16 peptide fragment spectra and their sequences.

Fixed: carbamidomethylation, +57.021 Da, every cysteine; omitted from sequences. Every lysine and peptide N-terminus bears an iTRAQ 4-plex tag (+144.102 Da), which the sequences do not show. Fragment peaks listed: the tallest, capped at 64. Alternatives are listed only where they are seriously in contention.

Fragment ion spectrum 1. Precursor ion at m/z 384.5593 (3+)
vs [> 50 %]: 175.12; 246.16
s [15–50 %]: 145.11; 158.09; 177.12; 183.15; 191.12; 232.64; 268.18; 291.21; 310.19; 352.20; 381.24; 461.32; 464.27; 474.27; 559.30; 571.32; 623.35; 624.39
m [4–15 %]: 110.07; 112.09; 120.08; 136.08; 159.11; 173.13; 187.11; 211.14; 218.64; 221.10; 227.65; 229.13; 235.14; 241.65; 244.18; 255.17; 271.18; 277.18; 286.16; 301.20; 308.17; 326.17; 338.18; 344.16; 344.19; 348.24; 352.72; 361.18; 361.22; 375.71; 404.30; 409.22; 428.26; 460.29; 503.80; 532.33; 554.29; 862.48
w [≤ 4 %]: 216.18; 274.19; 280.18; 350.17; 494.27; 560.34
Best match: VHTVPLDAR
Conf.: 99%
PTMs: only the fixed ones
Error: -1.7 ppm
Share of listed intensity explained: 52%
Fragment ions: imm H = 110.07, imm R-NH3 = 112.09, tag ion = 145.11, y1-NH3 = 158.09, y1 = 175.12, PL-CO internal = 183.15, b2++ = 191.12, PL internal = 211.14, a1 = 216.18, y2-NH3 = 229.13, b3-H2O++ = 232.64, b3++ = 241.65, b1 = 244.18, y2 = 246.16, y5++ = 286.16, PLD internal = 326.17, HTV internal = 338.18, y3-NH3 = 344.16, y3 = 361.18, b2 = 381.24, b3-H2O = 464.27, y4 = 474.27, y5-NH3 = 554.29, y5 = 571.32

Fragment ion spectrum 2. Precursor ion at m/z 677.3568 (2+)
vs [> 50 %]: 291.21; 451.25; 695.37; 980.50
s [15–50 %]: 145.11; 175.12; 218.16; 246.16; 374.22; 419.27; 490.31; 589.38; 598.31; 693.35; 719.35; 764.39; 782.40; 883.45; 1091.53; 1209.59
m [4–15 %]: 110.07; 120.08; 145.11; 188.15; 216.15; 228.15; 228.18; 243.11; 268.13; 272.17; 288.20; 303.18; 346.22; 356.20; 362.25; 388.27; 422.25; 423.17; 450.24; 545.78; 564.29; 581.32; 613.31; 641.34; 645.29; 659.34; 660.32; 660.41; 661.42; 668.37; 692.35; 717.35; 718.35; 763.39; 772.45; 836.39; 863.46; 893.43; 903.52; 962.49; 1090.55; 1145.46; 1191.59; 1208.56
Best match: TQPTSPFCK
Conf.: 99%
PTMs: only the fixed ones
Error: -0.9 ppm
Share of listed intensity explained: 56%
Fragment ions: imm F = 120.08, tag ion = 145.11, a1 = 218.16, b1 = 246.16, y1 = 291.21, a2 = 346.22, b2-H2O = 356.20, b2 = 374.22, y2 = 451.25, y8-H2O++ = 545.78, y3 = 598.31, b5-H2O = 641.34, y4 = 695.37, y5-H2O = 764.39, y5 = 782.40, y6 = 883.45, y7-H2O = 962.49, y7 = 980.50, y8-H2O = 1090.55, y8-NH3 = 1091.53

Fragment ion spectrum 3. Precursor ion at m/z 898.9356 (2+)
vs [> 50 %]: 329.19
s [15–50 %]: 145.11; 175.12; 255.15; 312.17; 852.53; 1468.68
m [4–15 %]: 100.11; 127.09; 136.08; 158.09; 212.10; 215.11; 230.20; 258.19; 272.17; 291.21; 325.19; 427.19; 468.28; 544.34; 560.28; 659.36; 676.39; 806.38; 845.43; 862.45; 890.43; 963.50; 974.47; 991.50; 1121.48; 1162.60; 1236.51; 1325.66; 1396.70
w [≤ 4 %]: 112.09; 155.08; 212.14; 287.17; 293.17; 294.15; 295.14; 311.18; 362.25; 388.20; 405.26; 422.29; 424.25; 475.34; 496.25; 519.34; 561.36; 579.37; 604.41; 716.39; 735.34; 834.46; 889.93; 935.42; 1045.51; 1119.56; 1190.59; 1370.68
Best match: IFRDGEEAGAYDGPR
Conf.: 99%
PTMs: only the fixed ones
Error: -2.5 ppm
Share of listed intensity explained: 77%
Fragment ions: imm R-NH3 = 112.09, GP-CO internal = 127.09, imm Y = 136.08, tag ion = 145.11, GP internal = 155.08, y1-NH3 = 158.09, y1 = 175.12, a1 = 230.20, y2-NH3 = 255.15, b1 = 258.19, y2 = 272.17, y3-H2O = 311.18, y3-NH3 = 312.17, y3 = 329.19, b2 = 405.26, y4-NH3 = 427.19, b7++ = 496.25, b3-NH3 = 544.34, b9++ = 560.28, b3 = 561.36, b4-NH3 = 659.36, b4 = 676.39, b5-NH3 = 716.39, y7 = 735.34, y8 = 806.38, a6 = 834.46, b6-NH3 = 845.43, b6 = 862.45, precursor-H2O++ = 889.93, precursor-NH3++ = 890.43, y9 = 935.42, a7 = 963.50, b7-NH3 = 974.47, b7 = 991.50, b8-NH3 = 1045.51, b9 = 1119.56, y11 = 1121.48, a10 = 1162.60, b10 = 1190.59, y12 = 1236.51, b12 = 1468.68

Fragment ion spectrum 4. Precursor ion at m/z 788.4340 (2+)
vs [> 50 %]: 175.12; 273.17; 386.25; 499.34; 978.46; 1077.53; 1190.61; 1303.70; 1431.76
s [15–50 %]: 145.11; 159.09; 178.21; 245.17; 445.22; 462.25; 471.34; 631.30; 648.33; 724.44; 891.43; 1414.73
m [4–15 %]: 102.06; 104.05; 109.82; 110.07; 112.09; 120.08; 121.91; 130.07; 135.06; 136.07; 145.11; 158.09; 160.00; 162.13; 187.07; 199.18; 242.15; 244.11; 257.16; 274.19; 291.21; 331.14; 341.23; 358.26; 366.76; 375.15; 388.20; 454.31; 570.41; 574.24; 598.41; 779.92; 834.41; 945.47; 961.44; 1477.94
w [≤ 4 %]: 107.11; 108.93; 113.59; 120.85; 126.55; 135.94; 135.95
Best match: QLLVSGWWGMVR
Conf.: 99%
PTMs: only the fixed ones
Error: +1.3 ppm
Share of listed intensity explained: 75%
Fragment ions: imm M = 104.05, imm R-NH3 = 112.09, tag ion = 145.11, y1-NH3 = 158.09, imm W = 159.09, y1 = 175.12, GW internal = 244.11, a1 = 245.17, y2-NH3 = 257.16, b1 = 273.17, y2 = 274.19, SGW internal = 331.14, a2 = 358.26, WGM internal = 375.15, b2 = 386.25, y3-NH3 = 388.20, y4-NH3 = 445.22, y4 = 462.25, a3 = 471.34, b3 = 499.34, a4 = 570.41, b4 = 598.41, y5-NH3 = 631.30, y5 = 648.33, precursor-NH3++ = 779.92, y6 = 834.41, y7 = 891.43, y8-NH3 = 961.44, y8 = 978.46, y9 = 1077.53, y10 = 1190.61, y11 = 1303.70

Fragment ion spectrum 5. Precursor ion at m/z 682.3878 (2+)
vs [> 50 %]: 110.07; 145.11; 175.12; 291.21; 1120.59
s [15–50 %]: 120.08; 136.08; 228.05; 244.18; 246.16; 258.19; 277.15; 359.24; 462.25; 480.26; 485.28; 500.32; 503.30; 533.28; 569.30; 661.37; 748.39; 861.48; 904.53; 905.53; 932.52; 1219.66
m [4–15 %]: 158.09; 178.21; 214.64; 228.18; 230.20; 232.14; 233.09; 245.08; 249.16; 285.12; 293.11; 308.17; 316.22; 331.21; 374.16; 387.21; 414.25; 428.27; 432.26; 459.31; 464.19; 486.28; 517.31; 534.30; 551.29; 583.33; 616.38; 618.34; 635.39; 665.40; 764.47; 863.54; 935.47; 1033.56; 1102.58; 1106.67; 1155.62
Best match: VSTALSGSALTGR
Conf.: 99%
PTMs: only the fixed ones
Error: +1.6 ppm
Share of listed intensity explained: 40%
Fragment ions: tag ion = 145.11, y1-NH3 = 158.09, y1 = 175.12, y2 = 232.14, b1 = 244.18, b2 = 331.21, b3-H2O = 414.25, b3 = 432.26, b4-H2O = 485.28, b4 = 503.30, y5 = 517.31, b5 = 616.38, y7 = 661.37, y8 = 748.39, y9 = 861.48, y10 = 932.52, y11 = 1033.56, y12-H2O = 1102.58, y12 = 1120.59

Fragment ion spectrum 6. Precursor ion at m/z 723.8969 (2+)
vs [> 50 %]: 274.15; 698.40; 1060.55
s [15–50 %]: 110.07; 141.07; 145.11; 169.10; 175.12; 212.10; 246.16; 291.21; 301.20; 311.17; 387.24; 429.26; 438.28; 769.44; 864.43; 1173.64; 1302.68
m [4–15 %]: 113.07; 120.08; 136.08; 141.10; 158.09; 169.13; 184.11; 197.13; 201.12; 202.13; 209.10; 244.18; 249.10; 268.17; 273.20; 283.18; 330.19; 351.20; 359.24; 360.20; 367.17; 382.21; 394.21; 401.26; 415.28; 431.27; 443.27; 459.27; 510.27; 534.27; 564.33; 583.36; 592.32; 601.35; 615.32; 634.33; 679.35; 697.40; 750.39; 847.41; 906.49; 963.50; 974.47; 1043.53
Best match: ELPVNAQNYVR
Conf.: 99%
PTMs: only the fixed ones
Error: +3.0 ppm
Share of listed intensity explained: 43%
Fragment ions: imm Y = 136.08, tag ion = 145.11, y1-NH3 = 158.09, y1 = 175.12, a1 = 246.16, b1 = 274.15, PVN internal = 311.17, a2 = 359.24, PVNA internal = 382.21, b2 = 387.24, PVNAQ internal = 510.27, y4-NH3 = 534.27, b4 = 583.36, y5 = 679.35, b5 = 697.40, y6 = 750.39, y7-NH3 = 847.41, y7 = 864.43, y8 = 963.50, y9-NH3 = 1043.53, y9 = 1060.55, y10 = 1173.64

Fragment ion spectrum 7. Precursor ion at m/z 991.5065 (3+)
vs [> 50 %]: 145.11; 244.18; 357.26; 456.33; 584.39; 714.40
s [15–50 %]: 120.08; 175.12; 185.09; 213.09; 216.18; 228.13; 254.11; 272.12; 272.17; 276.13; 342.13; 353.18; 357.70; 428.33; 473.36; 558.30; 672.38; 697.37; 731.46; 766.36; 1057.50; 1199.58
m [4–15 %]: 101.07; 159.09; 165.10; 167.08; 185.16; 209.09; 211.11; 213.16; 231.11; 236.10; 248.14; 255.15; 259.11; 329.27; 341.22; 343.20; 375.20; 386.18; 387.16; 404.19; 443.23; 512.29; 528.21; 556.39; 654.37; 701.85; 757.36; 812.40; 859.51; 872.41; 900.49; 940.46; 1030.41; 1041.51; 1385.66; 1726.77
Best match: VIVQFQPSSVPDEWGTTQDGQTRPR
Conf.: 99%
PTMs: only the fixed ones
Error: +2.2 ppm
Share of listed intensity explained: 86%
Fragment ions: imm Q = 101.07, imm F = 120.08, tag ion = 145.11, imm W = 159.09, PS-H2O internal = 167.08, y1 = 175.12, PS internal = 185.09, IV-CO internal = 185.16, PD internal = 213.09, IV internal = 213.16, a1 = 216.18, VQ internal = 228.13, b1 = 244.18, QF-CO internal = 248.14, PSS-H2O internal = 254.11, y2-NH3 = 255.15, PSS internal = 272.12, y2 = 272.17, QF internal = 276.13, a2 = 329.27, IVQ internal = 341.22, PDE internal = 342.13, b2 = 357.26, y6++ = 357.70, VQF internal = 375.20, QFQ internal = 404.19, a3 = 428.33, GQTR internal = 443.23, b3 = 456.33, y4-NH3 = 512.29, PDEW internal = 528.21, a4 = 556.39, b4 = 584.39, y6-NH3 = 697.37, y12++ = 701.85, y6 = 714.40, b5 = 731.46, y13-H2O++ = 757.36, y13++ = 766.36, y7-NH3 = 812.40, b6 = 859.51, y15++ = 872.41, y8-NH3 = 940.46, y9-NH3 = 1041.51, y19++ = 1057.50, y11-NH3 = 1199.58, y12-NH3 = 1385.66, y15-NH3 = 1726.77

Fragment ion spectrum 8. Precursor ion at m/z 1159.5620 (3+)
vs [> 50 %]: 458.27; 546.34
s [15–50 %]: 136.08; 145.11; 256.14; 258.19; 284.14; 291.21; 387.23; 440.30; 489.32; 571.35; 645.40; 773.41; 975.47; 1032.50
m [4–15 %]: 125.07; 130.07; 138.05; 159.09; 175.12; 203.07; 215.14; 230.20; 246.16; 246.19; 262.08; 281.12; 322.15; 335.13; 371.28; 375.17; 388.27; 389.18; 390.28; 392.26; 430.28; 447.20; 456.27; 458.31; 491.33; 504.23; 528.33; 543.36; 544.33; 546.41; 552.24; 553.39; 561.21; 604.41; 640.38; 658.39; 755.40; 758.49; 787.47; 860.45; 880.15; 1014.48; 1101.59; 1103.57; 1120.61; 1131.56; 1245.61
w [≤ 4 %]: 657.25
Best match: IEAISDSDGVNYPWYGNTTETCTIVGPTK
Conf.: 99%
PTMs: only the fixed ones
Error: -1.6 ppm
Share of listed intensity explained: 80%
Fragment ions: imm Y = 136.08, tag ion = 145.11, imm W = 159.09, SD internal = 203.07, TI internal = 215.14, a1 = 230.20, PW-CO internal = 256.14, b1 = 258.19, TC internal = 262.08, PW internal = 284.14, y1 = 291.21, YGN internal = 335.13, NYP internal = 375.17, b2 = 387.23, y2 = 392.26, a3 = 430.28, YPW internal = 447.20, b3 = 458.27, y3 = 489.32, PWYG internal = 504.23, y4-H2O = 528.33, a4 = 543.36, y4 = 546.34, b4 = 571.35, b5-H2O = 640.38, y5 = 645.40, b5 = 658.39, b6-H2O = 755.40, y6 = 758.49, b6 = 773.41, b7 = 860.45, b8 = 975.47, b9-H2O = 1014.48, b9 = 1032.50, a10 = 1103.57, y9 = 1120.61, b10 = 1131.56, b11 = 1245.61

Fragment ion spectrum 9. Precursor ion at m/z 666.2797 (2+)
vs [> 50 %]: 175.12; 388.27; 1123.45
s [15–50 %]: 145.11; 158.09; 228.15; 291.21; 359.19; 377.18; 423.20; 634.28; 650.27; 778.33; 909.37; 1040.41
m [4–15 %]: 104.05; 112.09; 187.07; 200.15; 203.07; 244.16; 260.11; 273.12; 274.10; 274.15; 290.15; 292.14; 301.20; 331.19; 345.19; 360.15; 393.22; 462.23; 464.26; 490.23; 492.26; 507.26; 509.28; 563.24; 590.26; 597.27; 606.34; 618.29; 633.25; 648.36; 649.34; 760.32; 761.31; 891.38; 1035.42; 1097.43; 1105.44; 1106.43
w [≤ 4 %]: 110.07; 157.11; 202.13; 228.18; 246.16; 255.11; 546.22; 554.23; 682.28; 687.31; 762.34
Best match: M[Oxidation]MMQSGESDR
Conf.: 99%
PTMs: oxidation on M1
Error: +0.8 ppm
Share of listed intensity explained: 51%
Fragment ions: imm M = 104.05, imm R-NH3 = 112.09, tag ion = 145.11, y1-H2O = 157.11, y1-NH3 = 158.09, y1 = 175.12, y2-NH3 = 273.12, SGE internal = 274.10, y2 = 290.15, b1 = 292.14, b2-CH4SO = 359.19, y3-NH3 = 360.15, y3 = 377.18, b3-CH4SO = 490.23, y5-NH3 = 546.22, b3 = 554.23, y5 = 563.24, b4-CH4SO = 618.29, y6-NH3 = 633.25, precursor-CH4SO++ = 634.28, y6 = 650.27, b4 = 682.28, y7-H2O = 760.32, y7-NH3 = 761.31, b6-CH4SO = 762.34, y7 = 778.33, b7-CH4SO = 891.38, y8 = 909.37, y9 = 1040.41

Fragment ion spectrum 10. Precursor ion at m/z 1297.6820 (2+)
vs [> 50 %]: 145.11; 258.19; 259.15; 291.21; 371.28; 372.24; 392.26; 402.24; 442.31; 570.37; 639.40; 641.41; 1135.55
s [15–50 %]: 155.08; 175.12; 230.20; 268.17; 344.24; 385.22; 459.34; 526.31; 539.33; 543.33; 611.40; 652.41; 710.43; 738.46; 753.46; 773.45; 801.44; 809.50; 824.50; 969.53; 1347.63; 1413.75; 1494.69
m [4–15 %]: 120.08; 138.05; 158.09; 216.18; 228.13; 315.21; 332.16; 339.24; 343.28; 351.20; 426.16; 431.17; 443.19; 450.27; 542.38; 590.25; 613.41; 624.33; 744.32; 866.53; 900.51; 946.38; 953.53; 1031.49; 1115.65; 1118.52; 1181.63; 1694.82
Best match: NLPGLVQEGEPFSEEATLFTK
Conf.: 99%
PTMs: only the fixed ones
Error: -1.0 ppm
Share of listed intensity explained: 39%
Fragment ions: imm F = 120.08, tag ion = 145.11, b1 = 259.15, LPG internal = 268.17, y1 = 291.21, PFS internal = 332.16, a2 = 344.24, b2 = 372.24, y2 = 392.26, EEAT internal = 431.17, b4 = 526.31, y3 = 539.33, PFSEE internal = 590.25, a5 = 611.40, PGLVQE internal = 624.33, b5 = 639.40, y4 = 652.41, b6 = 738.46, y5 = 753.46, y6 = 824.50, b7 = 866.53, y7 = 953.53, b10 = 1181.63

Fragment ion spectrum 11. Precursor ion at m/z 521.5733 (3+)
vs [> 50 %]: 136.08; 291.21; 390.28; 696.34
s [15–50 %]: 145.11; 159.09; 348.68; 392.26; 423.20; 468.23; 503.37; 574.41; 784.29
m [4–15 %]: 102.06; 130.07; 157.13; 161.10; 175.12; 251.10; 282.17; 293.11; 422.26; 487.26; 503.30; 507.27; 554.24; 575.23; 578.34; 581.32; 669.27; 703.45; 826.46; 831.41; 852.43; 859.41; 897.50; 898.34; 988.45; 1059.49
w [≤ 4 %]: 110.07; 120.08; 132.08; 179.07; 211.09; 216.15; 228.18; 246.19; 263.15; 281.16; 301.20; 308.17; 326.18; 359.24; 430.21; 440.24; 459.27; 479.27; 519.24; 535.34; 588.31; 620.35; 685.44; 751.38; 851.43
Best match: YDMDDNSWTK
Conf.: 99%
PTMs: only the fixed ones
Error: +1.2 ppm
Share of listed intensity explained: 39%
Fragment ions: imm Y = 136.08, tag ion = 145.11, imm W = 159.09, y3-NH3++ = 281.16, y1 = 291.21, b1 = 308.17, y2 = 392.26, b2 = 423.20, b3 = 554.24, y3 = 578.34, b4 = 669.27, b5 = 784.29, b6 = 898.34

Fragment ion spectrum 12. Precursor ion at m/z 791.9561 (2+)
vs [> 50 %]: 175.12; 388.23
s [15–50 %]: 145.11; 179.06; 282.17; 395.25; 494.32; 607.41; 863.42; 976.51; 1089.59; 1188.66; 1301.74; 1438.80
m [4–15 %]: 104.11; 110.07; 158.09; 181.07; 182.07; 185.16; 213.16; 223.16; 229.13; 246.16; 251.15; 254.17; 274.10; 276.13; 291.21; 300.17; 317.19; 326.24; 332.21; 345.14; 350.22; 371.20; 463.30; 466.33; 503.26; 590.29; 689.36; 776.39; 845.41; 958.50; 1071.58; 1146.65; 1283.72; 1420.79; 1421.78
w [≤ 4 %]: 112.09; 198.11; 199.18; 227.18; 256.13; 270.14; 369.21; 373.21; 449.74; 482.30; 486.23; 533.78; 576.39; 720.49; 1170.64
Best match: HLVLLSSVSDAAAR
Conf.: 99%
PTMs: only the fixed ones
Error: +1.0 ppm
Share of listed intensity explained: 75%
Fragment ions: imm H = 110.07, imm R-NH3 = 112.09, tag ion = 145.11, y1-NH3 = 158.09, y1 = 175.12, LV-CO internal = 185.16, LL-CO internal = 199.18, LV internal = 213.16, LL internal = 227.18, y2-NH3 = 229.13, y2 = 246.16, a1 = 254.17, SDA internal = 274.10, b1 = 282.17, y3-NH3 = 300.17, y3 = 317.19, LVL internal = 326.24, SDAA internal = 345.14, y4-NH3 = 371.20, y4 = 388.23, b2 = 395.25, a3 = 466.33, y5-NH3 = 486.23, b3 = 494.32, y5 = 503.26, y6 = 590.29, b4 = 607.41, y7 = 689.36, b5 = 720.49, y8 = 776.39, y9-H2O = 845.41, y9 = 863.42, y10-H2O = 958.50, y10 = 976.51, y11-H2O = 1071.58, y11 = 1089.59, y12-H2O = 1170.64, y12 = 1188.66, y13 = 1301.74

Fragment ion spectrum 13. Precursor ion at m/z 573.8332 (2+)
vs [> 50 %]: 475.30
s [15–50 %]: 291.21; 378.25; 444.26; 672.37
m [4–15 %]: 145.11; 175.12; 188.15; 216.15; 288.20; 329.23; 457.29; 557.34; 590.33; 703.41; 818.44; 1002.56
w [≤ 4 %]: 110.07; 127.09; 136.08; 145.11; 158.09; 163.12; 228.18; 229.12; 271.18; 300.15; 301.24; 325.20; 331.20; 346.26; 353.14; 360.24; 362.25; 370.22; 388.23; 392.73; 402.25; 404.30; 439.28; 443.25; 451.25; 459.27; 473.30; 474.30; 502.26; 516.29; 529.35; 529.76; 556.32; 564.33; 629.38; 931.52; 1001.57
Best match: ALDLDPSK
Conf.: 99%
PTMs: only the fixed ones
Error: -1.5 ppm
Share of listed intensity explained: 78%
Fragment ions: tag ion = 145.11, a1 = 188.15, b1 = 216.15, LD internal = 229.12, y1 = 291.21, a2 = 301.24, b2 = 329.23, y2-H2O = 360.24, y2 = 378.25, b3 = 444.26, y3-H2O = 457.29, y3 = 475.30, a4 = 529.35, b4 = 557.34, y4 = 590.33, b5 = 672.37, y5 = 703.41, y6 = 818.44, y7 = 931.52

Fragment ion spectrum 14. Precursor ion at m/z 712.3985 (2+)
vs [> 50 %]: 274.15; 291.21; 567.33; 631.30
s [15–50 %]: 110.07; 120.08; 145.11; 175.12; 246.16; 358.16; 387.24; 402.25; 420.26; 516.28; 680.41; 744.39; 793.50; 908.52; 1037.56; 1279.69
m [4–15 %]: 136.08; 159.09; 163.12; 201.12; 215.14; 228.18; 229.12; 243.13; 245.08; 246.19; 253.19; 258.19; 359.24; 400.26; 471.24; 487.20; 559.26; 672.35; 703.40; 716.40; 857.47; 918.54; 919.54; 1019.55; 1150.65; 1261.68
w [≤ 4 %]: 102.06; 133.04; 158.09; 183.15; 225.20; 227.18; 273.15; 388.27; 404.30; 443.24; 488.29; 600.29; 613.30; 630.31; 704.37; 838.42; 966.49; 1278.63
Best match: EIEDLLFEK
Conf.: 99%
PTMs: only the fixed ones
Error: -1.8 ppm
Share of listed intensity explained: 80%
Fragment ions: imm E = 102.06, imm F = 120.08, tag ion = 145.11, DL-CO internal = 201.12, IE-CO internal = 215.14, LL internal = 227.18, DL internal = 229.12, IE internal = 243.13, ED internal = 245.08, a1 = 246.16, b1 = 274.15, y1 = 291.21, IED internal = 358.16, a2 = 359.24, b2 = 387.24, y2-H2O = 402.25, y2 = 420.26, IEDL internal = 471.24, a3 = 488.29, b3 = 516.28, y3 = 567.33, b4-H2O = 613.30, b4 = 631.30, y4 = 680.41, precursor-H2O++ = 703.40, a5 = 716.40, b5 = 744.39, y5 = 793.50, b6 = 857.47, y6 = 908.52, y7-H2O = 1019.55, y7 = 1037.56, y8 = 1150.65

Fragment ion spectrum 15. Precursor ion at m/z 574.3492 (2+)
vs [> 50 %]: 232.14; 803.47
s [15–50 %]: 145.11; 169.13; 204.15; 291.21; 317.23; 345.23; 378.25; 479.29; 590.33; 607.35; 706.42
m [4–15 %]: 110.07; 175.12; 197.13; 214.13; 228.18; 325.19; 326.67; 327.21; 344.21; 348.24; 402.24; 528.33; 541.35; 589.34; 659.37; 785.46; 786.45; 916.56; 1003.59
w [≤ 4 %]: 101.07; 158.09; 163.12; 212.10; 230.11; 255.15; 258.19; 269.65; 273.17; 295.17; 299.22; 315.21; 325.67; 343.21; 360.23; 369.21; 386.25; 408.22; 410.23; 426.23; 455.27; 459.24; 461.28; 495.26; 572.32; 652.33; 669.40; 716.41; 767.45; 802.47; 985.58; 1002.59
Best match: SIPVQTSK
Conf.: 99%
PTMs: only the fixed ones
Error: -1.2 ppm
Share of listed intensity explained: 80%
Fragment ions: imm Q = 101.07, tag ion = 145.11, PV-CO internal = 169.13, PV internal = 197.13, a1 = 204.15, QT-H2O internal = 212.10, QT internal = 230.11, b1 = 232.14, y1 = 291.21, y4-H2O++ = 295.17, a2 = 317.23, PVQ internal = 325.19, b2-H2O = 327.21, b2 = 345.23, y2-H2O = 360.23, y2 = 378.25, y6++ = 402.24, PVQT internal = 426.23, y3-H2O = 461.28, y3 = 479.29, b4 = 541.35, y4-H2O = 589.34, y4-NH3 = 590.33, y4 = 607.35, b5 = 669.40, y5 = 706.42, y6-H2O = 785.46, y6-NH3 = 786.45, y6 = 803.47, y7 = 916.56

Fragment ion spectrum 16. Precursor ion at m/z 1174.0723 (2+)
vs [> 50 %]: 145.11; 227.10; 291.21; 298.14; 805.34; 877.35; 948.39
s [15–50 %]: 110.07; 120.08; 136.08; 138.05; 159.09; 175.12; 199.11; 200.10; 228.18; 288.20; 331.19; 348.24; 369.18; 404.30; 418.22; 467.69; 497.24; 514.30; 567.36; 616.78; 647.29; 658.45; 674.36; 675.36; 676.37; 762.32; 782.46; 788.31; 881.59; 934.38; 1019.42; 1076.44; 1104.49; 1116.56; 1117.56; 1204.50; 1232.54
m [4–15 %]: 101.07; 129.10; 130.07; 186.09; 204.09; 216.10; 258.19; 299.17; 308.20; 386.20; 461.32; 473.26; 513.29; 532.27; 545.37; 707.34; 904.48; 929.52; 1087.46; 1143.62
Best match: GRDCGDEVAQWFTNYLK
Conf.: 99%
PTMs: only the fixed ones
Error: -0.3 ppm
Share of listed intensity explained: 36%
Fragment ions: imm Q = 101.07, imm F = 120.08, imm Y = 136.08, tag ion = 145.11, imm W = 159.09, y1 = 291.21, VAQ internal = 299.17, y2 = 404.30, b3 = 473.26, y3 = 567.36, b10++ = 616.78, y5 = 782.46, b6-NH3 = 788.31, b6 = 805.34, y6 = 929.52, b7 = 934.38, b9-NH3 = 1087.46, b9 = 1104.49, b10 = 1232.54

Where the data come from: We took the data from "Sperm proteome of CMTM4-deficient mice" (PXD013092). The sample was taken from Mus musculus. Experimental condition: material: sperm; itraq mix: Cmtm4 knockout and wild type. The proteins had been digested by trypsin. The spectra were recorded on Q Exactive.